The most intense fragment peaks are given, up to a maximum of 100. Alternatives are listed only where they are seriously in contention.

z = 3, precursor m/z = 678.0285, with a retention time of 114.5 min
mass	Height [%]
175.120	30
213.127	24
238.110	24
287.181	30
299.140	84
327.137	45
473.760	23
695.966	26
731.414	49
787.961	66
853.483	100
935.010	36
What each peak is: 175.120: y1 +R, 731.414: y12(2+), 787.961: y13(2+) +L, 853.483: y14(2+) +M, 935.010: y15(2+) +Y, 327.137: b2 +YY, 299.140: a2
Peptide call: YYMLNIEAAKDLLYRR [fairly high, 90%]
PTMs: none
Precursor error: +1.2 ppm
Intensity explained: 76%
Organism: Mus musculus
Residues the ladder does not order: N5-R15

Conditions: Sample from Mus musculus. The protein sample was treated with trypsin for digestion. MS/MS on Orbitrap Exploris 480, fragmentation by HCD.